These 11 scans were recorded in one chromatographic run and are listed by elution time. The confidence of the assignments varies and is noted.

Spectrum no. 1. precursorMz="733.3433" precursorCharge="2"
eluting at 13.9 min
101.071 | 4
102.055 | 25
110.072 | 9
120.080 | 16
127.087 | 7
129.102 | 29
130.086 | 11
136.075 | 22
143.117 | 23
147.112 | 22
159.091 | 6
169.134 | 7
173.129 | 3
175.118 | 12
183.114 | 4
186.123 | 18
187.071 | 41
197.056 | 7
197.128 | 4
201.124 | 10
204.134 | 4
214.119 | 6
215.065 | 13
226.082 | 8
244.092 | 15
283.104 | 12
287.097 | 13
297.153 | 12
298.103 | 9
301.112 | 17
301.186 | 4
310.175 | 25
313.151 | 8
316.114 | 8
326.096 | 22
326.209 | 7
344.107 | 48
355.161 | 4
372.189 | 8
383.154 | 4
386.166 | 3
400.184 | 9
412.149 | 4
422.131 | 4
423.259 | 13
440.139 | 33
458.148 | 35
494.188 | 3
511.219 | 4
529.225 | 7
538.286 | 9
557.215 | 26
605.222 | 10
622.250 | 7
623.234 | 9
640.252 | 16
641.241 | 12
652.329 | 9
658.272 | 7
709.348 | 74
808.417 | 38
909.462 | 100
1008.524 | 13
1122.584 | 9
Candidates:
1. [+27.9949]-EGENVTVGNDLYK, 0.90
Bond coverage: 11 of 12
Interpreted peaks: Imm-E (102.055) | y1-H2O (129.102) | y1-NH3 (130.086) | Imm-Y (136.075) | y1 (147.112) | int(VT-CO) (173.129) | int(VT-H2O) (183.114) | int(NV-CO) (186.123) | a2 (187.071) | b2-H2O (197.056) | int(VT) (201.124) | int(NV) (214.119) | b2 (215.065) | int(EN-H2O) (226.082) | int(EN) (244.092) | int(GEN-H2O) (283.104) | int(GND) (287.097) | int(GEN) (301.112) | y2 (310.175) | a3 (316.114) | b3-H2O (326.096) | b3 (344.107) | int(TVGN) (372.189) | int(VGND) (386.166) | int(GENV) (400.184) | y3 (423.259) | b4-H2O (440.139) | b4 (458.148) | a5 (529.225) | y4 (538.286) | b5 (557.215) | b6-H2O (640.252) | b6-NH3 (641.241) | y5 (652.329) | b6 (658.272) | y6 (709.348) | y7 (808.417) | y8 (909.462) | y9 (1008.524) | y10 (1122.584)

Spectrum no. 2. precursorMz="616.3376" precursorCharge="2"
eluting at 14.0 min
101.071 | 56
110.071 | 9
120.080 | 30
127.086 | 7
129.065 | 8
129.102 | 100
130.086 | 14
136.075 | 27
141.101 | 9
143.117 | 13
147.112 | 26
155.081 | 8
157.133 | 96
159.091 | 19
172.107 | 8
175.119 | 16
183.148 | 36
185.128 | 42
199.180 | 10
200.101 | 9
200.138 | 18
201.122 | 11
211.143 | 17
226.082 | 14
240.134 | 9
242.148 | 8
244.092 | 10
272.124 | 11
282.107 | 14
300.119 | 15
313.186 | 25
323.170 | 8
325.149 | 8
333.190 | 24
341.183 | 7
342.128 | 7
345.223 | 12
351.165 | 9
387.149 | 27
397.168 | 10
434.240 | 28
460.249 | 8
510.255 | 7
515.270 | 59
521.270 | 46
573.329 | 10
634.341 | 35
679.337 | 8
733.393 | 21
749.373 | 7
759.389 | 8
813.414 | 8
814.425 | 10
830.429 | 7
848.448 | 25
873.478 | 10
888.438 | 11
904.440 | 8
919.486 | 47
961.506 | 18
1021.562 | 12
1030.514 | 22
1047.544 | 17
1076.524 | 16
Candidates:
1. ALQAS[+27.9949]VISTWK, 0.90
Bond coverage: 7 of 10
Interpreted peaks: Imm-Q (101.071) | y1-H2O (129.102) | y1-NH3 (130.086) | y1 (147.112) | a2 (157.133) | Imm-W (159.091) | int(QA-CO) (172.107) | b2 (185.128) | int(QA) (200.101) | int(IS) (201.122) | int(LQ) (242.148) | b3 (313.186) | y2 (333.190) | y3 (434.240) | y8++ (460.249) | y9-H2O++ (515.270) | y4 (521.270) | y7 (848.448) | y8 (919.486) | y9-NH3 (1030.514) | y9 (1047.544)

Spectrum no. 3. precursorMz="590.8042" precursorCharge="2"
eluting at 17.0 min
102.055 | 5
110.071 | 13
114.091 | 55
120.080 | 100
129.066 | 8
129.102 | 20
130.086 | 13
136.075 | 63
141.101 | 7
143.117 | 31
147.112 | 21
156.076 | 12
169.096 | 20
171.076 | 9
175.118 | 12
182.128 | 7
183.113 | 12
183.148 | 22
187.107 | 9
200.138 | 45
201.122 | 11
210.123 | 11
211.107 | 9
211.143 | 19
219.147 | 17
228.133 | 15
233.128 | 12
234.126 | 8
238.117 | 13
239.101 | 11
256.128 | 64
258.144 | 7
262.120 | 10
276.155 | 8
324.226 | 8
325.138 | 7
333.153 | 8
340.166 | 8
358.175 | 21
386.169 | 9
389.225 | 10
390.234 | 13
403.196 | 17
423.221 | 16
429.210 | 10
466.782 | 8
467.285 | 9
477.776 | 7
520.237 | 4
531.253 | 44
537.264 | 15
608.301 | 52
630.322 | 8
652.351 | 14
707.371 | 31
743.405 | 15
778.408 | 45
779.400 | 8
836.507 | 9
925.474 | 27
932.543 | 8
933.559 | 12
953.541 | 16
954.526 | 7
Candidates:
1. [+42.0106]-VNFAVANFEK, 0.70
2. something unlisted, 0.30
Interpreted peaks: Imm-E (102.055) | a1 (114.091) | Imm-F (120.080) | y1-H2O (129.102) | y1-NH3 (130.086) | y1 (147.112) | a2 (228.133) | b2-H2O (238.117) | b2-NH3 (239.101) | b2 (256.128) | y2-H2O (258.144) | int(NF) (262.120) | y2 (276.155) | int(NFA) (333.153) | b3-NH3 (386.169) | b3 (403.196) | y3 (423.221) | y4-NH3 (520.237) | y4 (537.264) | y5 (608.301) | y6 (707.371) | y7 (778.408) | y8 (925.474)

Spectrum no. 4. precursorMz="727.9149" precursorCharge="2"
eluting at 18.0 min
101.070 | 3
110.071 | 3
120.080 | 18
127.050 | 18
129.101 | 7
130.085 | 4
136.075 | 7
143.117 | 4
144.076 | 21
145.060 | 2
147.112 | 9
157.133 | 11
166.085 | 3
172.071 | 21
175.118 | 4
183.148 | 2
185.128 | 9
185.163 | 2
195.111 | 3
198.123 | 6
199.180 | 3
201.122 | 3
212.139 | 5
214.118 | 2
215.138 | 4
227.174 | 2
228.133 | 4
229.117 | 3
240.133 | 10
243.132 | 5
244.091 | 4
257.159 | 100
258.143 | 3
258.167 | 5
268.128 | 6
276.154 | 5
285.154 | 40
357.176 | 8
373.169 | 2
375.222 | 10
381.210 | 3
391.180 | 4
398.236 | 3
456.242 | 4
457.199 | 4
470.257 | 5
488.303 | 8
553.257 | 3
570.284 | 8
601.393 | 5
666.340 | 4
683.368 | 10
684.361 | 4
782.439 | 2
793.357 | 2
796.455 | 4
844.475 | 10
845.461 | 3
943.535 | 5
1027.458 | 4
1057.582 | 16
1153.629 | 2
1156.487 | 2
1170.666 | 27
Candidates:
1. [+57.0215]-NIINVNELIVEK, 0.85
2. something unlisted, 0.15
Bond coverage: 10 of 11
Interpreted peaks: y1-H2O (129.101) | y1-NH3 (130.085) | a1 (144.076) | y1 (147.112) | b1 (172.071) | int(II-CO) (199.180) | int(VE-CO) (201.122) | int(NV) (214.118) | int(EL-CO) (215.138) | int(II) (227.174) | int(IN) (228.133) | int(VE) (229.117) | int(EL) (243.132) | int(NE) (244.091) | a2 (257.159) | y2-H2O (258.143) | b2-NH3 (268.128) | y2 (276.154) | b2 (285.154) | int(NEL) (357.176) | y3 (375.222) | b3-NH3 (381.210) | b3 (398.236) | int(VNEL) (456.242) | int(NVNE) (457.199) | int(NELI) (470.257) | y4 (488.303) | y5 (601.393) | y7 (844.475) | y8 (943.535) | y9 (1057.582) | y10-NH3 (1153.629) | y10 (1170.666)

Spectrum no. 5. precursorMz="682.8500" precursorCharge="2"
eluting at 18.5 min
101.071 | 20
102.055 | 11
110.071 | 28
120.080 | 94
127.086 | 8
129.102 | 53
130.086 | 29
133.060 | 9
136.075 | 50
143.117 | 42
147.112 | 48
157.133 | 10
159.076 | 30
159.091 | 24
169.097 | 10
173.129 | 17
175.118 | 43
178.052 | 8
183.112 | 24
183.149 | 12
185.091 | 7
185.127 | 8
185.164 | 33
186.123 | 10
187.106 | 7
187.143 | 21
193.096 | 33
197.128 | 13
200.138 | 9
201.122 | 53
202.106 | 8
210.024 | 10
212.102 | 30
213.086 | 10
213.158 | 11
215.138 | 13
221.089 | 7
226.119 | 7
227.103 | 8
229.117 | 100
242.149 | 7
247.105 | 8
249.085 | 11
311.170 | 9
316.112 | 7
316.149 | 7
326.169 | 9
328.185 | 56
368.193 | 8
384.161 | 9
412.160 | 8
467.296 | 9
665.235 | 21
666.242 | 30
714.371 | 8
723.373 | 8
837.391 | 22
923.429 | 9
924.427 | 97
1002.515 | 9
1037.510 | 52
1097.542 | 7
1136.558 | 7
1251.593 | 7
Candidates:
1. LDVLSD[+57.0215]FEEIK, 0.25
2. LDVLSDFE[+57.0215]EIK, 0.25
3. LDVLSDFEE[+57.0215]IK, 0.25
4. something unlisted, 0.25
The peaks do not settle the modification site.
Interpreted peaks (best match): Imm-E (102.055) | Imm-F (120.080) | y1-H2O (129.102) | y1-NH3 (130.086) | y1 (147.112) | int(VL-CO) (185.164) | a2 (201.122) | int(VL) (213.158) | b2 (229.117) | b3 (328.185) | y6 (837.391) | y7 (924.427) | y8 (1037.510) | y10 (1251.593)

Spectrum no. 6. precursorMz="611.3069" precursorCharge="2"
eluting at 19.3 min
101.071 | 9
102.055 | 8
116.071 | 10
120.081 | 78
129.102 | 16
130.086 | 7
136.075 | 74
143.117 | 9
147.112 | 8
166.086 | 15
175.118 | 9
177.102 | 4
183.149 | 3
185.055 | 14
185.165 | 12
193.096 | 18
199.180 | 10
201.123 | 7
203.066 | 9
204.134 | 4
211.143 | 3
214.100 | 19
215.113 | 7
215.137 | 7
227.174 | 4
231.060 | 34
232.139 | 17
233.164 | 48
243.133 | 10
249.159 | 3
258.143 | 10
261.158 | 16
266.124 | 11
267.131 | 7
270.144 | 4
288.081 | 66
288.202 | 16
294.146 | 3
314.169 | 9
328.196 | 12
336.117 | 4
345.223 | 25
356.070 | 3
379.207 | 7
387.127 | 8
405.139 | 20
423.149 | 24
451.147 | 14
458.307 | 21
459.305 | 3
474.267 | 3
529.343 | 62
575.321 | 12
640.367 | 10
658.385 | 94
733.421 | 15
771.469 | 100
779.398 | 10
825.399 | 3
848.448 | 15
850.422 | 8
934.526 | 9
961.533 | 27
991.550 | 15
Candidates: no confident match

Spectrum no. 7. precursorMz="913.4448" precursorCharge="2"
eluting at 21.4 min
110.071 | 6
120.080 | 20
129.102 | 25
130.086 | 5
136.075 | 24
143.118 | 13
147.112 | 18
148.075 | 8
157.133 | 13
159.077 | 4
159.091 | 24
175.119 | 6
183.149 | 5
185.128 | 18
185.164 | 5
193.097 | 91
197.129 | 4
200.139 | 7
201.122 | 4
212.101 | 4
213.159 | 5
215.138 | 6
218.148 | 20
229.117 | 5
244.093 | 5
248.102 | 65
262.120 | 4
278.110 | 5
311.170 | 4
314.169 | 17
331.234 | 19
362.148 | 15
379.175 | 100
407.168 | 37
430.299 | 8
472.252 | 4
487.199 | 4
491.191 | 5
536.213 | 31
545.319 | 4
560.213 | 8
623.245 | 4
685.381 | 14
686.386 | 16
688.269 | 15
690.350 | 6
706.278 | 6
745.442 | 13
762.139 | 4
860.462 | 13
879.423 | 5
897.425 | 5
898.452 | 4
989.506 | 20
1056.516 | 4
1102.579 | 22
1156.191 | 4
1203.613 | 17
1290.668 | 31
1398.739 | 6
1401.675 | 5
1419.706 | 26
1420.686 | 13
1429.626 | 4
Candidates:
1. [+57.0215]-YWESTLEDSLDVIAK, 0.70
2. something unlisted, 0.30
Interpreted peaks: y1-H2O (129.102) | y1-NH3 (130.086) | Imm-Y (136.075) | y1 (147.112) | int(IA-CO) (157.133) | Imm-W (159.091) | int(IA) (185.128) | int(VI-CO) (185.164) | a1 (193.097) | int(TL-H2O) (197.129) | y2-H2O (200.139) | y2-NH3 (201.122) | int(VI) (213.159) | int(TL) (215.138) | y2 (218.148) | int(LD) (229.117) | y3 (331.234) | a2 (379.175) | b2 (407.168) | y4 (430.299) | b3 (536.213) | y5 (545.319) | b4 (623.245) | b5-H2O (706.278) | y7 (745.442) | y8 (860.462) | y9 (989.506) | y10 (1102.579) | y12 (1290.668) | y13-H2O (1401.675) | y13 (1419.706)

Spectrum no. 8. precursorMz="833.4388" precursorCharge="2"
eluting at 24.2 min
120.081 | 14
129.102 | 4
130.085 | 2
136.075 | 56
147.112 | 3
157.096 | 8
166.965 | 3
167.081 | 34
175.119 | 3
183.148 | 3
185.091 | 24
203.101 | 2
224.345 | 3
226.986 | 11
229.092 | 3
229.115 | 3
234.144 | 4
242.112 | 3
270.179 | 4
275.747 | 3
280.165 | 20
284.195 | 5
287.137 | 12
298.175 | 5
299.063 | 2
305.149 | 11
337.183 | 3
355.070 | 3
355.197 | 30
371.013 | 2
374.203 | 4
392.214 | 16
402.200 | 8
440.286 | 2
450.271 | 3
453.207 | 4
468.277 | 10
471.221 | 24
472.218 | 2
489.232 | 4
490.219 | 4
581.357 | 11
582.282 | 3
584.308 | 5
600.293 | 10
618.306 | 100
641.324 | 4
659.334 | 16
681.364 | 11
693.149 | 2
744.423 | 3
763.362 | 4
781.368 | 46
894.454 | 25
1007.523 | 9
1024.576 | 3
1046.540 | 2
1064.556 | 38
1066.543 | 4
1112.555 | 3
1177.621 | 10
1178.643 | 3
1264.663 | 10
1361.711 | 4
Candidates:
1. [+27.9949]-LYPSLGLLYPEGTSK, 0.90
Bond coverage: 11 of 14
Interpreted peaks: y1-H2O (129.102) | y1-NH3 (130.085) | Imm-Y (136.075) | y1 (147.112) | int(PS-CO) (157.096) | int(PS-H2O) (167.081) | int(PS) (185.091) | y2 (234.144) | int(PSL-H2O) (280.165) | int(LGL) (284.195) | b2-H2O (287.137) | int(PSL) (298.175) | b2 (305.149) | int(PSLG) (355.197) | a3 (374.203) | y4 (392.214) | b3 (402.200) | int(PSLGL) (468.277) | b4-H2O (471.221) | b4 (489.232) | b5-H2O (584.308) | y6-H2O (600.293) | y6 (618.306) | b6-H2O (641.324) | b6 (659.334) | y13++ (681.364) | y7-H2O (763.362) | y7 (781.368) | y8 (894.454) | y9 (1007.523) | y10-H2O (1046.540) | y10 (1064.556) | y12 (1264.663) | y13 (1361.711)

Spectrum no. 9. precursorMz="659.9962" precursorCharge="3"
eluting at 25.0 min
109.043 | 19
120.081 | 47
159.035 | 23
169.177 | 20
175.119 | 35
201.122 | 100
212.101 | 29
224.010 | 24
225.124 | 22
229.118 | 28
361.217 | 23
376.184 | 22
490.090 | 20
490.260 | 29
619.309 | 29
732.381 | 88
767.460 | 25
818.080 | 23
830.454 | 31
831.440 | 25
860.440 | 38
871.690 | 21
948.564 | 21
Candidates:
1. DINGFDETLLQLQ[+0.9840]ESVR, 0.90
Bond coverage: 7 of 16
Interpreted peaks: Imm-F (120.081) | y1 (175.119) | a2 (201.122) | b2 (229.118) | y3 (361.217) | y4 (490.260) | y5 (619.309) | y6 (732.381) | y7 (860.440)

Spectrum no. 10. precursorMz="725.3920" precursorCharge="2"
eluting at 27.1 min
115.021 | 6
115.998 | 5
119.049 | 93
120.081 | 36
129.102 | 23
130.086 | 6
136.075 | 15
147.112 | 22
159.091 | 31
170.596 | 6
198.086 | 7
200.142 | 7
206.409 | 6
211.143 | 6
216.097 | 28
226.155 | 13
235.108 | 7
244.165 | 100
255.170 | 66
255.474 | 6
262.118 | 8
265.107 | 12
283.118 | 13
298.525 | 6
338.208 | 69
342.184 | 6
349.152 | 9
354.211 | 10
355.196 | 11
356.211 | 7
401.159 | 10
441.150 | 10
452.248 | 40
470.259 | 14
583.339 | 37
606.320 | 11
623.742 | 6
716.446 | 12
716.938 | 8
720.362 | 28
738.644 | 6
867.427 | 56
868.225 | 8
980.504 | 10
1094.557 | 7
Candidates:
1. [+27.9949]-ILTNLFNSFQPK, 0.90
Bond coverage: 8 of 11
Interpreted peaks: Imm-F (120.081) | y1-H2O (129.102) | y1-NH3 (130.086) | y1 (147.112) | int(TN-H2O) (198.086) | int(TN) (216.097) | y2-H2O (226.155) | int(SF) (235.108) | y2 (244.165) | b2 (255.170) | int(FN) (262.118) | b3-H2O (338.208) | y3-H2O (354.211) | y3-NH3 (355.196) | b3 (356.211) | b4-H2O (452.248) | b4 (470.259) | b5 (583.339) | y5 (606.320) | y6 (720.362) | y7 (867.427) | y8 (980.504) | y9 (1094.557)

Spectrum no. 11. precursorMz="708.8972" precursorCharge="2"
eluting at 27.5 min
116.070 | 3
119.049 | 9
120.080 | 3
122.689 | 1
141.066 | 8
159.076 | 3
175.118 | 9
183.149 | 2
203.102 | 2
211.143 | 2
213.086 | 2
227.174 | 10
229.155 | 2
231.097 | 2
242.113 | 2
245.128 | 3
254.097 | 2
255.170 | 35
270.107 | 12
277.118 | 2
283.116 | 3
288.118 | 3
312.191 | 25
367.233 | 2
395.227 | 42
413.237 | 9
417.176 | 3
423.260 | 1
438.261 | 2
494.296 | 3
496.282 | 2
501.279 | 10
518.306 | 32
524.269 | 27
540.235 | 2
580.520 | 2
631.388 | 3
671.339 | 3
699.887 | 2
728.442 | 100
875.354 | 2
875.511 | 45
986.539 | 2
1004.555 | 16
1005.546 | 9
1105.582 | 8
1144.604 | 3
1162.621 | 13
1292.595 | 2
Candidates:
1. [+27.9949]-LIGTEFPLPFVR, 0.85
2. something unlisted, 0.15
Bond coverage: 8 of 11
Interpreted peaks: Imm-F (120.080) | int(GT-H2O) (141.066) | int(GT) (159.076) | y1 (175.118) | int(PL-CO) (183.149) | int(TE-CO) (203.102) | int(PL) (211.143) | int(TE-H2O) (213.086) | a2 (227.174) | int(TE) (231.097) | int(FP) (245.128) | b2 (255.170) | int(GTE-H2O) (270.107) | int(EF) (277.118) | int(GTE) (288.118) | b3 (312.191) | b4-H2O (395.227) | b4 (413.237) | y7++ (438.261) | y4-NH3 (501.279) | y4 (518.306) | b5-H2O (524.269) | y5 (631.388) | b6-H2O (671.339) | p-H2O++ (699.887) | y6 (728.442) | y7 (875.511) | y8-H2O (986.539) | y8 (1004.555) | y10-H2O (1144.604) | y10 (1162.621)

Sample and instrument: Organisms in this study: Dictyostelium discoideum and Salmonella enterica subsp. enterica serovar Typhimurium str. 14028S. Conditions of this sample: fraction: gel slice 6. The peptides come from proteins digested with trypsin. Which instrument and fragmentation? Q Exactive and HCD.